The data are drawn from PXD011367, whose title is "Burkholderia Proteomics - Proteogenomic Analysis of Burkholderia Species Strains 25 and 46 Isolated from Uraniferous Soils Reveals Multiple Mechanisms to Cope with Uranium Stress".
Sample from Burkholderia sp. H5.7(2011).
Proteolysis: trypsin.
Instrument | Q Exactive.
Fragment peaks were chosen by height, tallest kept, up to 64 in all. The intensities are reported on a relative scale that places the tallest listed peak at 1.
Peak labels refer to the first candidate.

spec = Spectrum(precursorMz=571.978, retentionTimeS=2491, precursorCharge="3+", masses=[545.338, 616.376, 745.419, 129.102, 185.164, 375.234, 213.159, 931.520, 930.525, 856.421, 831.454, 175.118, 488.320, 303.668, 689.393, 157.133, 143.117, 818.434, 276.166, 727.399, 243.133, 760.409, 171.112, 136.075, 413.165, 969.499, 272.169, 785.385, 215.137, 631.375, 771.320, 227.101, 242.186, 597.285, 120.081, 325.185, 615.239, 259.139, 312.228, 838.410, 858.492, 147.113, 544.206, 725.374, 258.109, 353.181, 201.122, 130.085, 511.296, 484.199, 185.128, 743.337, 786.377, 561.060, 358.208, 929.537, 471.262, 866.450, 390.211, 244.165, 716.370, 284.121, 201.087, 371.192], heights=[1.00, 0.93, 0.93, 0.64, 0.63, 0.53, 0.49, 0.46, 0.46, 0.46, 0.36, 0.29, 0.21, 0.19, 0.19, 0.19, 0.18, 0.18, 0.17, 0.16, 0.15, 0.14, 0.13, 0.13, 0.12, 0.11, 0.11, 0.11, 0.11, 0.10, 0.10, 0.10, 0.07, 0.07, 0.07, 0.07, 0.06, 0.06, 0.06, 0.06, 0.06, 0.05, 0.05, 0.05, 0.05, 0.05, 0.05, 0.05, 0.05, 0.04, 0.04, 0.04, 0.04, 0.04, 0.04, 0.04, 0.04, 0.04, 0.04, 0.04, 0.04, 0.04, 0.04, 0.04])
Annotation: {"internal GI-CO": 143.117, "internal AI-CO": 157.133, "internal GI": 171.112, "y1": 175.118, "internal AI": 185.128, "internal IV-CO": 185.164, "internal EA": 201.087, "internal VT": 201.122, "internal IV": 213.159, "internal IE-CO": 215.137, "internal PE": 227.101, "b2": 242.186, "internal IE": 243.133, "internal GEA": 258.109, "y2-NH3": 259.139, "y2": 276.166, "internal PEG": 284.121, "y3-NH3": 358.208, "internal GEAI": 371.192, "y3": 375.234, "internal PEGE": 413.165, "internal PEGEA": 484.199, "y4": 488.320, "y5": 545.338, "internal PEGEAI": 597.285, "y6": 616.376, "y7": 745.419, "b7": 785.385, "b8-H2O": 838.410, "b8": 856.421, "y9": 929.537, "b9": 969.499}
ID: LKMPEGEAIEAGIVTR (0.99)
PTMs: none
Molecular formula: C74H128N20O24S
Backbone bonds with an ion: 10 of 15
Measured neutral mass: 1712.912 Da
Order not fixed by the main ion series: L1-K2, M3-E7